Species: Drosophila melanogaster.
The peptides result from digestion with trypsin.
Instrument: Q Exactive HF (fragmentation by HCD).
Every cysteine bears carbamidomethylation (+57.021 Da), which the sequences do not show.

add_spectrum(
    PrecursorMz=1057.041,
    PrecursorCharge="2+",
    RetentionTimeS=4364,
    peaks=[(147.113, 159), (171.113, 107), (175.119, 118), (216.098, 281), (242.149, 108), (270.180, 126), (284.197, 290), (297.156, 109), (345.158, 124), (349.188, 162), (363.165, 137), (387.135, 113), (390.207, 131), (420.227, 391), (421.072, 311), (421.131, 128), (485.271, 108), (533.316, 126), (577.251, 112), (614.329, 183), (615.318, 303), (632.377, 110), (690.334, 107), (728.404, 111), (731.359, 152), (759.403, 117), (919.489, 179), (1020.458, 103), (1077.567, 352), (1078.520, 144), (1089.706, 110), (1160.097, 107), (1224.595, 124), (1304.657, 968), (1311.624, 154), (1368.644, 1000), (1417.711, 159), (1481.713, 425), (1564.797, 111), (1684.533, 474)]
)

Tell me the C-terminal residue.
The residue is lysine (K).

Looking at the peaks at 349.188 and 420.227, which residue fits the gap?
Measured gap 71.039 versus residue mass 71.037: a match to alanine (A).

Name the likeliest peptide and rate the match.
GLVNTFIGSM(ox)SASAEVLAMAK
Assignment confidence: 99%

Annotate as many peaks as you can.
ion	m/z
y(1)	147.113
y(3)	349.188
y(4)	420.227
y(5)	533.316
y(6)	632.377
y(9)	919.489
y(11)	1077.567
y(12)	1224.595
y(13)	1311.624
y(14)	1368.644
b(2)	171.113
b(3)	270.180
b(5)	485.271
b(15)	1481.713
y(14)-CH4SO	1304.657
y(16)-CH4SO	1564.797
b(6)-H2O	614.329
b(6)-NH3	615.318
b(7)-NH3	728.404
internal-NT	216.098
internal-VLA	284.197
internal-NTF-H2O	345.158
internal-NTF	363.165

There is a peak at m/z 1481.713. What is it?
The peak at m/z 1481.713 is the ion b(15), which here means the first 15 residues (GLVNTFIGSMSASAE), charge 1+.

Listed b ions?
b2, b3, b5 and b15.

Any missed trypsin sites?
Zero.